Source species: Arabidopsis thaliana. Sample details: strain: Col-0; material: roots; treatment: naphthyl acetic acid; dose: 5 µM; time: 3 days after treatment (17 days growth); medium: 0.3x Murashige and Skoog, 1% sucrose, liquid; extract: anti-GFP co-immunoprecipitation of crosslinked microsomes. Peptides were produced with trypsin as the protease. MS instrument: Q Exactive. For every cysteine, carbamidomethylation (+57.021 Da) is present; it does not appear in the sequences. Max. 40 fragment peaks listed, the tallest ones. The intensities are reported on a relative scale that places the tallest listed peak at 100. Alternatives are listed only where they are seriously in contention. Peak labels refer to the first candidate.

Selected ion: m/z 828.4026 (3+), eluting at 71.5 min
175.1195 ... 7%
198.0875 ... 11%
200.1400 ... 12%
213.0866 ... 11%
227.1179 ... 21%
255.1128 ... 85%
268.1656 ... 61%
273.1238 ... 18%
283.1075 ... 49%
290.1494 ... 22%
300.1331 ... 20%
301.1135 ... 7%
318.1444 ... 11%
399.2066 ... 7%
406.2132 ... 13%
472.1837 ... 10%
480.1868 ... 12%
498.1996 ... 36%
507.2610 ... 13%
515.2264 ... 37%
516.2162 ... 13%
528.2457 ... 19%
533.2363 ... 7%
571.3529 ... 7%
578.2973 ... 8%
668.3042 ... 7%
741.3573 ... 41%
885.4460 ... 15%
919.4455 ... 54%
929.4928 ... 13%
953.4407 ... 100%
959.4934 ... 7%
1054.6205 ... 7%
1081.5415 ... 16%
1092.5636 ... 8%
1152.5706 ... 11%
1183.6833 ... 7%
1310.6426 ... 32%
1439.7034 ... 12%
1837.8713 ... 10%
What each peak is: y3 406.21, y4 507.26, y5 578.30, y6 741.36, y8 953.44, y9 1081.54, y10 1152.57, y12 1310.64, y13 1439.70, y17 1837.87, y17++ 919.45, b2 318.14, b4 533.24, b2-H2O 300.13, b2-NH3 301.11, b4-H2O 515.23, b4-NH3 516.22, a2 290.15, internal AK 200.14, internal PD 213.09, internal IPG 268.17, internal PGLM 399.21, internal PGLME 528.25
ID: (ac)-QFNTIPGLMEGTAKPDYATCVK 80%
Precursor neutral mass: 2482.186 Da